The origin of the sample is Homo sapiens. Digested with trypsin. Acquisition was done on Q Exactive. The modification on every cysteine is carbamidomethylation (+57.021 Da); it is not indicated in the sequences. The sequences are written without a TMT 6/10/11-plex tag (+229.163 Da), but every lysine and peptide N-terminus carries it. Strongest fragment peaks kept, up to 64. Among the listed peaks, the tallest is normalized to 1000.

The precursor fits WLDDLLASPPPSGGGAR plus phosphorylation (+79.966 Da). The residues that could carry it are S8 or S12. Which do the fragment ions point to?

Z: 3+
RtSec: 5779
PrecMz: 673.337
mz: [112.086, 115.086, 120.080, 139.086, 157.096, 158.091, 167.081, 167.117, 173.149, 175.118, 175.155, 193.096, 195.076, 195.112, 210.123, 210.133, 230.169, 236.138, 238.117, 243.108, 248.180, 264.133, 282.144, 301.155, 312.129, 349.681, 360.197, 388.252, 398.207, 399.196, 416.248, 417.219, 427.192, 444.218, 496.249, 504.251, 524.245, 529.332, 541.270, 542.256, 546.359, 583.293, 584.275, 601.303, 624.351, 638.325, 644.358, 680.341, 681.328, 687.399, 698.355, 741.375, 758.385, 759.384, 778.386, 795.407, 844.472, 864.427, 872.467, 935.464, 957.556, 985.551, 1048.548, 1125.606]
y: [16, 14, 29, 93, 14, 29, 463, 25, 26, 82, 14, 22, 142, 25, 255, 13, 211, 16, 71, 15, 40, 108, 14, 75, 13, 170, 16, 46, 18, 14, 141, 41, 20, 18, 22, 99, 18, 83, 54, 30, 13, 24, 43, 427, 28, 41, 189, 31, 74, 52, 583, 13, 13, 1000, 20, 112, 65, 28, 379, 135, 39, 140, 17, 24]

There is a fit between y8++ at 349.681, y7 at 601.303 and y8 at 698.355 and S8, and none between y8++ at 349.681, y7 at 601.303 and y8 at 698.355 and S12. WLDDLLAS[+79.9663]PPPSGGGAR, with S8 as the site.

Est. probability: 99%
Fragment assignments: b4 at 759.384 | y8 at 698.355 | y7 at 601.303 | b5 at 872.467 | whole tag at 230.169 | b3 at 644.358 | y8++ at 349.681 | b1 at 416.248 | b6 at 985.551 | y11-H3PO4 at 935.464 | y9 at 795.407 | int(PPS-H2O) at 264.133 | y6 at 504.251 | b2 at 529.332 | y1 at 175.118 | y7++ at 301.155 | y8-NH3 at 681.328 | a5 at 844.472 | a1 at 388.252 | y7-NH3 at 584.275 | y5 at 417.219 | a6 at 957.556 | y8-H2O at 680.341 | y1-NH3 at 158.091 | y10-H3PO4 at 864.427 | int(PP) at 195.112 | int(PP-CO) at 167.117 | b8-H3PO4 at 1125.606 | y7-H2O at 583.293 | int(PSGGGA) at 427.192 | y9-NH3 at 778.386 | y9++ at 398.207 | y12-H3PO4 at 1048.548 | y4 at 360.197 | imm. R-NH3 at 112.086 | int(GGGA) at 243.108 | int(PPS) at 282.144 | b4-H2O at 741.375